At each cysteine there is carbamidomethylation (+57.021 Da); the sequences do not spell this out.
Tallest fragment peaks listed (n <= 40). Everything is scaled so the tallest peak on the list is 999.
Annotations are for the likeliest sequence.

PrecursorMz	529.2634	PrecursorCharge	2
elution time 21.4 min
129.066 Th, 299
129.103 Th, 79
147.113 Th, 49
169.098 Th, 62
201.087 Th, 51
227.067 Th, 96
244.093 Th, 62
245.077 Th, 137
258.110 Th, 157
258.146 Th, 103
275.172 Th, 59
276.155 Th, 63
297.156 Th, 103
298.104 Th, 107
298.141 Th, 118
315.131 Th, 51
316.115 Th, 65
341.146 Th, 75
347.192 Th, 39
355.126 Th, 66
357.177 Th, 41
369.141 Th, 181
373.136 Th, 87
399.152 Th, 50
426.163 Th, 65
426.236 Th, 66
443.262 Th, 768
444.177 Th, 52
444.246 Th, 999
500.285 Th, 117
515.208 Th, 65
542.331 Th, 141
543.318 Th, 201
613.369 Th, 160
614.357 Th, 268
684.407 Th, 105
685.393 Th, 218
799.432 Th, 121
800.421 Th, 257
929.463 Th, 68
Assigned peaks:
b2: 129.066
y1-H2O: 129.103
y1: 147.113
internal-PA: 169.098
internal-AE: 201.087
internal-ED-H2O: 227.067
internal-ED: 245.077
b3: 258.110
y2-H2O: 258.146
y2: 276.155
internal-AED-H2O: 298.104
internal-PAQ(+0.98): 298.141
internal-AED: 316.115
y3: 347.192
b4-H2O: 355.126
internal-DAAV: 357.177
b4: 373.136
b5-H2O: 426.163
y4-H2O: 426.236
b5: 444.177
y4: 444.246
b6: 515.208
y5: 543.318
y6: 614.357
y7: 685.393
y8: 800.421
y9: 929.463
Candidate: GAEDAAVPAQ(+0.98)K [confident, 99%]
Calculated mass: 1056.5088 Da; Cleavages seen: 9 of 10; Species: Homo sapiens

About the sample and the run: The origin of the sample is Homo sapiens. Digest: trypsin. Method used for fragmentation: HCD.